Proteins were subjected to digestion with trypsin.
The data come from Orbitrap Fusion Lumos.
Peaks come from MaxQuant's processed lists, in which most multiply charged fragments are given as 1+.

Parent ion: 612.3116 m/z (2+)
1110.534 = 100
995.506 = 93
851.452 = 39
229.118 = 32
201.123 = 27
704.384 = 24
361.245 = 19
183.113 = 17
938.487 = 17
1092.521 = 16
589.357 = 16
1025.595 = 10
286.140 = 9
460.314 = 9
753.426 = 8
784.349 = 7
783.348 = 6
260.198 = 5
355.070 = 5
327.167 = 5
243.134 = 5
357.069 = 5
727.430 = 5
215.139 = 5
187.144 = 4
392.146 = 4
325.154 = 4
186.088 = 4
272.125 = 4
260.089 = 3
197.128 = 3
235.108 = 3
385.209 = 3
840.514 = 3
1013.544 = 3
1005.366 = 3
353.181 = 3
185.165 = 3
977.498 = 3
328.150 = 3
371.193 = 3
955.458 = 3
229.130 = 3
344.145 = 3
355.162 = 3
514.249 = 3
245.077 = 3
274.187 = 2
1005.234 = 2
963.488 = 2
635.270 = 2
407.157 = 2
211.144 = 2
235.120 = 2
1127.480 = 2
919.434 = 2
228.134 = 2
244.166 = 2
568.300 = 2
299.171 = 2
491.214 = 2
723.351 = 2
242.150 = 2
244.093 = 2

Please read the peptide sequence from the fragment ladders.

Precursor m/z = 612.3116, charge = 2+, neutral mass = 1222.609 Da.

y ions, from the C-terminus, starting at water plus a proton (19.018):
y2 260.198: +241.180 = a gap, perhaps K + L/I
y3 361.245: +101.047 = T
y4 460.314: +99.069 = V
y5 589.357: +129.043 = E
y6 704.384: +115.027 = D
y7 851.452: +147.068 = F
y8 938.487: +87.035 = S
y9 995.506: +57.019 = G
y10 1110.534: +115.028 = D
Subtract the last y ion from the whole peptide (MH+): 113.08 = L/I

With a proton (1.007) as the starting point, the b ladder from the N-terminus reads:
b2 229.118: +228.111 = a gap, perhaps D + L/I, or E + V, or M + P
b3 286.140: +57.022 = G
b 635.270: +349.130 = a gap, perhaps W + Y

These singly charged ions give only part of the sequence: LDGSFDEVT<241.180>. I and L are not distinguished.

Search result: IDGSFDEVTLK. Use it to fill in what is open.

LK accounts for the 241.180 gap (calc. 241.179).
Calculated mass 1222.608 Da; observed 1222.609 Da.

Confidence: 99%
Annotation: 1110.534 y10+; 995.506 y9+; 851.452 y7+; 229.118 b2+; 201.123 a2+; 704.384 y6+; 361.245 y3+; 938.487 y8+; 1092.521 y10-H2O+; 589.357 y5+; 286.140 b3+; 460.314 y4+; 260.198 y2+; 215.139 TL internal; 187.144 TL-CO internal; 392.146 FDE internal; 260.089 DGS internal; 197.128 TL-H2O internal; 235.108 SF internal; 977.498 y9-H2O+; 344.145 DEV internal; 355.162 b4-H2O+; 245.077 DE internal; 635.270 b6+; 407.157 DGSF internal; 491.214 FDEV internal